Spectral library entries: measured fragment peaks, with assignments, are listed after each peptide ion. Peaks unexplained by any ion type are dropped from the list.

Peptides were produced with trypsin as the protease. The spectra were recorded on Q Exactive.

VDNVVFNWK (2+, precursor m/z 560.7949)
(130.086 23) [y1-NH3], (147.113 46) [y1], (186.124 46) [int NV-CO], (187.108 52) [a2]
(214.118 25) [int NV], (215.103 53) [b2], (219.149 47) [int VF-CO], (230.077 26) [int DN]
(247.144 22) [int VF], (262.119 18) [int FN], (301.131 6) [int NW], (301.151 11) [a3]
(329.145 67) [b3], (333.192 58) [y2], (361.187 31) [int VFN], (400.219 20) [a4]
(411.187 4) [b4-NH3], (428.214 15) [b4], (430.208 20) [y3-NH3], (447.235 48) [y3]
(460.256 5) [int NVVF], (547.266 5) [int VFNW], (577.277 12) [y4-NH3], (594.303 90) [y4]
(693.372 100) [y5], (792.442 21) [y6], (889.455 5) [y7-NH3], (906.482 36) [y7]
(1004.487 15) [y8-NH3], (1021.514 34) [y8]
How sure: very strong, 99%

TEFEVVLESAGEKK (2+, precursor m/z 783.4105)
(130.086 23) [y1-NH3], (147.113 42) [y1], (159.076 20) [int SA], (187.071 19) [int GE]
(201.123 44) [int EV-CO], (203.102 41) [a2], (229.118 28) [int EV], (231.097 80) [b2]
(249.123 18) [int EF-CO], (275.207 16) [y2], (277.118 50) [int EF], (360.154 5) [b3-H2O]
(376.186 27) [int FEV], (378.165 28) [b3], (461.270 12) [y4], (475.254 5) [int FEVV]
(479.214 7) [a4], (489.197 7) [b4-H2O], (507.206 34) [b4], (532.307 12) [y5]
(606.276 19) [b5], (619.340 31) [y6], (668.359 16) [y12^2], (687.335 6) [b6-H2O]
(705.344 6) [b6], (748.382 42) [y7], (861.467 85) [y8], (960.535 100) [y9]
(1059.604 62) [y10], (1188.645 36) [y11], (1335.715 39) [y12]
How sure: very strong, 99%